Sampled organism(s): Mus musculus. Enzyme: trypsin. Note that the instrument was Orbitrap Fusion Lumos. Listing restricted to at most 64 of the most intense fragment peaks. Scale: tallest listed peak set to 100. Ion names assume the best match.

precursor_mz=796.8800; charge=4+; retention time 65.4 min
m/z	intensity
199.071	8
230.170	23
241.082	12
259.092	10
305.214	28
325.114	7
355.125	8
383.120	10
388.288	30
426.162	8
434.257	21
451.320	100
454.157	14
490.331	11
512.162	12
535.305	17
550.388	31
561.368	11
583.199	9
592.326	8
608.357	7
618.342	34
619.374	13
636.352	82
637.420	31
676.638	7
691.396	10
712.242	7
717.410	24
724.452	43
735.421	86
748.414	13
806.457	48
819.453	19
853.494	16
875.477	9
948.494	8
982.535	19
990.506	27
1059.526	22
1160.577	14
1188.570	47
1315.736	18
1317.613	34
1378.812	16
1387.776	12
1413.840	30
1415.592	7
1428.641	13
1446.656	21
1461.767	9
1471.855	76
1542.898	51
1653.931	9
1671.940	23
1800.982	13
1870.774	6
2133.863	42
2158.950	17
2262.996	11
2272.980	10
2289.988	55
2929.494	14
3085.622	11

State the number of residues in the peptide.
Number of residues: 20.

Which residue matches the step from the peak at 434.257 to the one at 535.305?
The gap is 101.048, which matches threonine (T), residue mass 101.048.

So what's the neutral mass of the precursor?
It is 3183.491 Da, since (m/z − 1.00728) × 4 gives that value.

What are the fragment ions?
451.32,y1 +K[TMTpro]
550.39,y2 +V
637.42,y3 +S
724.45,y4 +S
853.49,y5 +E
982.54,y6 +E
1471.86,y8 +GK[TMTpro]
1542.90,y9 +A
1671.94,y10 +E
1800.98,y11 +E
434.26,b1 +[TMTpro]-E
535.31,b2 +T
636.35,b3 +T
735.42,b4 +V
806.46,b5 +A
1653.93,y10-H2O
618.34,b3-H2O
717.41,b4-H2O
875.48,b6-H3PO4
990.51,b7-H3PO4
1415.59,b10-H3PO4
608.36,a3
241.08,int EE-H2O
259.09,int EE
490.33,int GK[TMTpro]
561.37,int AGK[TMTpro]
619.37,int GK[TMTpro]E
691.40,int K[TMTpro]EE
748.41,int GK[TMTpro]EE
305.21,tag ion

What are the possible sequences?
* [TMTpro]-ETTVAS[Phospho]DS[Phospho]EEEAGK[TMTpro]EESSVK[TMTpro]	99%

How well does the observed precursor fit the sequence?
The error is -0.7 ppm, given a calculated m/z of 796.8805.

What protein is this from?
Protein IWS1 homolog (Iws1, Q8C1D8), residues 379 to 398.

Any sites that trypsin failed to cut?
The chain stayed uncut after K14, which makes 1.